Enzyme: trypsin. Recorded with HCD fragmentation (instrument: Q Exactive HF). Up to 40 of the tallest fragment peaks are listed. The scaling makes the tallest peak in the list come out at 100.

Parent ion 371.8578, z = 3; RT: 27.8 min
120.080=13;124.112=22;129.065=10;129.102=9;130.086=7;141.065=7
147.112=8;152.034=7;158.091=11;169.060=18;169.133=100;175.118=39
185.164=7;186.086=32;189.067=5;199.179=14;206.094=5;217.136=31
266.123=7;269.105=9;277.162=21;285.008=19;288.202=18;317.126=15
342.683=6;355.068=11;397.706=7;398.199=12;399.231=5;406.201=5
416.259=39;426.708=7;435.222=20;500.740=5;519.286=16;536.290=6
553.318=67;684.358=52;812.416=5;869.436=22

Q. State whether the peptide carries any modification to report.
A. Negative.

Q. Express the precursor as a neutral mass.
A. 1112.552 Da = 3 × (m/z − 1.00728).

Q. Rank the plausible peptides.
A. LMGQMHQLR
Confidence: almost certain, 99%

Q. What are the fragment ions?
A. [(175.12, "y1"), (288.20, "y2"), (416.26, "y3"), (553.32, "y4"), (277.16, "y4++"), (684.36, "y5"), (342.68, "y5++"), (812.42, "y6"), (869.44, "y7"), (435.22, "y7++"), (500.74, "y8++"), (158.09, "y1-NH3"), (399.23, "y3-NH3"), (536.29, "y4-NH3"), (398.20, "y6-NH3++"), (426.71, "y7-NH3++"), (217.14, "a2"), (186.09, "int GQ"), (189.07, "int MG"), (266.12, "int HQ"), (269.11, "int MH"), (317.13, "int MGQ")]

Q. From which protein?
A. Golgin subfamily A member 5 (Golga5, Q9QYE6), residues 483 to 491.

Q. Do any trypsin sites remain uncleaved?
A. No, none.